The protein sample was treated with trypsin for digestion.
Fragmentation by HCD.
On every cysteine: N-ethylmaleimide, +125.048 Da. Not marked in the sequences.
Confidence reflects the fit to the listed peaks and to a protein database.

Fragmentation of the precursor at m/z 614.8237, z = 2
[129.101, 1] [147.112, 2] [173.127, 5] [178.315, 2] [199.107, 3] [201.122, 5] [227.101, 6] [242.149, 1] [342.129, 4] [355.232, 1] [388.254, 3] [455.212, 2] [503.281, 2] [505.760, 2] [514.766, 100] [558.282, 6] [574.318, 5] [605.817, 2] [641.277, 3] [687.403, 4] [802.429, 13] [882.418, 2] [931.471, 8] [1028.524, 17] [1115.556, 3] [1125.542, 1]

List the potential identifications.
- LSPEDLADLQK - very high, 99%

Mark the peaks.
{"y1 +K": 147.112, "y3 +LQ": 388.254, "y4 +D": 503.281, "y5 +A": 574.318, "y6 +L": 687.403, "y7 +D": 802.429, "y8 +E": 931.471, "y9 +P": 1028.524, "y9++": 514.766, "y10 +S": 1115.556, "y10++": 558.282, "b2 +LS": 201.122, "y1-H2O": 129.101, "y9-H2O++": 505.760, "a2": 173.127, "precursor-H2O++": 605.817, "internal-PE-CO": 199.107, "internal-PE": 227.101, "internal-LQ": 242.149, "internal-PED": 342.129, "internal-PEDL": 455.212, "internal-PEDLAD": 641.277}

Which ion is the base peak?
Identity of m/z 514.766: y9++ - the last 9 residues (PEDLADLQK), charge 2+.

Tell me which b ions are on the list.
b2.

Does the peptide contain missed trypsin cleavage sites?
Count: 0.

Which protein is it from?
Calcium-binding protein NCS-1 (Rt10032_c19g6230, A0A511KPB7, Rhodotorula toruloides), residues 27 to 37; number of other genes with the same peptide: 2.